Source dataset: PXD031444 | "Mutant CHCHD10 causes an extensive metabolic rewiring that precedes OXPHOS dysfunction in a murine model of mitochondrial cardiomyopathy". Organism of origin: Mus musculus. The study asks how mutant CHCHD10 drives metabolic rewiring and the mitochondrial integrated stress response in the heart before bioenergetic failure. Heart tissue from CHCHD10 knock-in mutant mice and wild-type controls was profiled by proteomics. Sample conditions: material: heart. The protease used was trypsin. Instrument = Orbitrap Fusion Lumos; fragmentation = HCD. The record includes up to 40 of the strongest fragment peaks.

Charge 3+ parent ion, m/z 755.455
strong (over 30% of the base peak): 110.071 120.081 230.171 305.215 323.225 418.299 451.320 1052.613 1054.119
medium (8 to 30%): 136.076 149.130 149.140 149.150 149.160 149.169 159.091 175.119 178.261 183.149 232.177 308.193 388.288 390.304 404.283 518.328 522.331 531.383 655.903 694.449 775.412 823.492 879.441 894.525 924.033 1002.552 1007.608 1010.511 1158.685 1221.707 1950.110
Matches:
1) [+304.2071]-LLYEALVDC[+57.0215]K[+304.2071]K[+304.2071] | secure
Modifications: a TMTpro tag on the N-terminus, carbamidomethylation on C9, a TMTpro tag on K10 and a TMTpro tag on K11 | Formula: C85[13C]21H177N17[15N]6O27S | Cleavages seen: 9 of 10 | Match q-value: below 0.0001 | From protein: Eukaryotic translation initiation factor 3 subunit M (Eif3m, Q99JX4) | Protein positions: 167-177 | Protein's organism: Mus musculus | Observed mass: 2263.343 Da
Fragment ions: 136.076 -> Imm-Y; 305.215 -> whole tag; 390.304 -> a1; 418.299 -> b1; 451.320 -> y1; 522.331 -> y3^2+; 531.383 -> b2; 694.449 -> b3; 823.492 -> b4; 894.525 -> b5; 924.033 -> y10^2+; 1007.608 -> b6; 1158.685 -> y4; 1221.707 -> b8